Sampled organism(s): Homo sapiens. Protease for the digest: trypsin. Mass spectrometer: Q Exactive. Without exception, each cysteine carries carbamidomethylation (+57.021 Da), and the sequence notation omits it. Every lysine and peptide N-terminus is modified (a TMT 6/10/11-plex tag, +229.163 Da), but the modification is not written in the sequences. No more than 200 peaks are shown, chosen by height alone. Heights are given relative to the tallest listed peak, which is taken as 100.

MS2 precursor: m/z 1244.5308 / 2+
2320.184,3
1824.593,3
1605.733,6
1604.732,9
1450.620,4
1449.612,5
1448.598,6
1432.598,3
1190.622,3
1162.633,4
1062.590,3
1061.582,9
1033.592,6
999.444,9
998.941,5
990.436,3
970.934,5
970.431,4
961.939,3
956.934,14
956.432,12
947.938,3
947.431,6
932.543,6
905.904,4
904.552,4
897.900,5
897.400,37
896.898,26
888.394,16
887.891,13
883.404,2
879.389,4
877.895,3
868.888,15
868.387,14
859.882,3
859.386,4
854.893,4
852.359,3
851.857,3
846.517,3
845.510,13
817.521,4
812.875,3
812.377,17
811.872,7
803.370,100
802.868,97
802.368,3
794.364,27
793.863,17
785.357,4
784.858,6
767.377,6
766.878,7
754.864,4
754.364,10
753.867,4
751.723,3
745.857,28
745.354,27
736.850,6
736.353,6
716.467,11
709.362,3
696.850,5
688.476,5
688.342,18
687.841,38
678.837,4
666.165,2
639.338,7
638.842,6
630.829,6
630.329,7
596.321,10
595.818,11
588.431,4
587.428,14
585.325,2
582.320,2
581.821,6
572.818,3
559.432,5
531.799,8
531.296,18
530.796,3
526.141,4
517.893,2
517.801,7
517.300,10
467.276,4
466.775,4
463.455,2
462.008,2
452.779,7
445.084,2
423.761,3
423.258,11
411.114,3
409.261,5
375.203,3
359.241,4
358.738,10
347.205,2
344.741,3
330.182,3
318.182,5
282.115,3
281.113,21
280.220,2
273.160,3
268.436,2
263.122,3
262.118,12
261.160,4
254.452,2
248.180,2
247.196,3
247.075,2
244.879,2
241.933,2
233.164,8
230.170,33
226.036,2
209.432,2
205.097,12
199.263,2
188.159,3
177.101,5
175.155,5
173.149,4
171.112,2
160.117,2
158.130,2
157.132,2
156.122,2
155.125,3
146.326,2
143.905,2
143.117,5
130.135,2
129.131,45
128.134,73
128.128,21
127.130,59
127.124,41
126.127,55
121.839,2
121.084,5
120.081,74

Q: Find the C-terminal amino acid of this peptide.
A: Aspartate (D).

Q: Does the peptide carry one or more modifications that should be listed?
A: Yes - phosphorylation on S7.

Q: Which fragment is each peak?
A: 803.37 = b(10)-H3PO4 2+ isotope, 802.87 = b(10)-H3PO4 2+, 120.08 = imm. F, 128.13 = tag reporter, 127.13 = tag reporter, 126.13 = tag reporter, 129.13 = tag reporter, 127.12 = tag reporter, 687.84 = b(8)-H3PO4 2+, 897.40 = b(12)-H3PO4 2+ isotope, 230.17 = tag ion, 745.86 = b(9)-H3PO4 2+ isotope, 745.35 = b(9)-H3PO4 2+, 896.90 = b(12)-H3PO4 2+, 281.11 = y(2), 128.13 = tag reporter, 688.34 = b(8)-H3PO4 2+ isotope, 868.89 = b(11)-H3PO4 2+ isotope, 587.43 = b(1), 868.39 = b(11)-H3PO4 2+, 845.51 = b(3), 262.12 = int GFG, 205.10 = int GF, 716.47 = b(2), 1604.73 = b(10)-H3PO4, 1061.58 = b(5), 999.44 = b(14)-H3PO4 2+ isotope, 233.16 = int LF-CO, 1033.59 = a(5), 932.54 = b(4), 1605.73 = b(10)-H3PO4 isotope, 970.93 = b(13)-H3PO4 2+ isotope, 121.08 = imm. F isotope, 998.94 = b(14)-H3PO4 2+, 688.48 = a(2), 897.90 = b(12)-H3PO4 2+ 2nd isotope, 143.12 = int GL-CO, 177.10 = int GF-CO, 559.43 = a(1), 318.18 = int FGL, 904.55 = a(4), 1162.63 = a(6), 588.43 = b(1) isotope, 261.16 = int LF, 970.43 = b(13)-H3PO4 2+, 817.52 = a(3), 375.20 = int GFGL, 852.36 = b(10) 2+ isotope, 846.52 = b(3) isotope, 1190.62 = b(6), 851.86 = b(10) 2+, 1062.59 = b(5) isotope, 263.12 = int GFG isotope, 282.12 = y(2) isotope, 130.14 = tag reporter, 171.11 = int GL, 247.08 = int DM

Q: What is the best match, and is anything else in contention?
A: KEESEES(ph)DDDMGFGLFD
Certainty: 99%
Not ruled out: none found

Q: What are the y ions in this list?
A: y2.

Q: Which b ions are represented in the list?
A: b1, b2, b3, b4, b5, b6 and b10.

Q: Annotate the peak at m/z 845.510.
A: For m/z 845.510, the assignment is b(3): the first 3 residues (KEE), charge 1+.